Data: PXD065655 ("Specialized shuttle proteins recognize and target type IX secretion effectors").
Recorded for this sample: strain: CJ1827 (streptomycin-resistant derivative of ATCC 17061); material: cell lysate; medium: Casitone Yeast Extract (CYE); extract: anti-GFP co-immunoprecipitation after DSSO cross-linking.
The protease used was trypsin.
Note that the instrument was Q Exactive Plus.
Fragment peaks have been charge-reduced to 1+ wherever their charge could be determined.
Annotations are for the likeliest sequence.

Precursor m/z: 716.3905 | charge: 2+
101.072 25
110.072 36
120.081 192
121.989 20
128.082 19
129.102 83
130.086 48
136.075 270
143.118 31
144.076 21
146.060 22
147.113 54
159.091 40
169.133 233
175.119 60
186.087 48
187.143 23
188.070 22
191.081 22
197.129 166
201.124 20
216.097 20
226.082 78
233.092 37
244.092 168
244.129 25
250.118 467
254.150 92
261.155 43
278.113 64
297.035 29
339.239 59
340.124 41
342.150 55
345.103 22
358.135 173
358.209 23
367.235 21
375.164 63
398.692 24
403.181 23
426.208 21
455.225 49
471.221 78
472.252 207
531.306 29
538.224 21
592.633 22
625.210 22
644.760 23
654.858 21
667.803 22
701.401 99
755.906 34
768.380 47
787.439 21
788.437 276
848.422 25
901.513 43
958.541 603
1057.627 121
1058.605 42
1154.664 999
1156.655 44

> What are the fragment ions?
136.075 [imm. Y], 159.091 [imm. W], 169.133 [internal-PV-CO], 175.119 [y1], 197.129 [internal-PV], 201.124 [internal-LS], 250.118 [a2], 254.150 [internal-PVG], 278.113 [b2], 358.135 [b3-NH3], 367.235 [internal-PVGL], 375.164 [b3], 531.306 [y4], 701.401 [y6], 788.437 [y7], 901.513 [y8], 958.541 [y9], 1057.627 [y10], 1154.664 [y11]

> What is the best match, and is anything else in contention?
NYPVGLSGIGLWR
P(correct): 99%